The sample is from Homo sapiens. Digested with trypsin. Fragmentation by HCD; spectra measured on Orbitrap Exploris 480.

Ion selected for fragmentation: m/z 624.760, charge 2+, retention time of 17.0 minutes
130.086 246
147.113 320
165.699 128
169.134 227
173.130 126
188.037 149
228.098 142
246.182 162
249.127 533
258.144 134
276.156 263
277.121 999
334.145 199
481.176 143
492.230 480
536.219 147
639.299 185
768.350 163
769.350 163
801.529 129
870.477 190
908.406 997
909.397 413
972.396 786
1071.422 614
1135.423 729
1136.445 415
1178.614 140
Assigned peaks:
ion	m/z
b2	277.12
y8-64	908.41
y8	972.40
y9	1135.42
a2	249.13
y4	492.23
y1	147.11
y2	276.16
y1-17	130.09
b3	334.15
y5	639.30
y6	768.35
y6 M+1	769.35
b4	481.18
y2-18	258.14
Top candidate: IM[Dioxidation]GM[Oxidation]EFSEEK, high, 90%
Mods: dioxidation on M2 and oxidation on M4; Formula: C51H81N11O21S2; Explained intensity: 68%; Backbone bonds with an ion: 8 of 9; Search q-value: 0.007; Protein match: Mitogen-activated protein kinase 13 (MAPK13, O15264); Position in protein: 117-126; Organism: Homo sapiens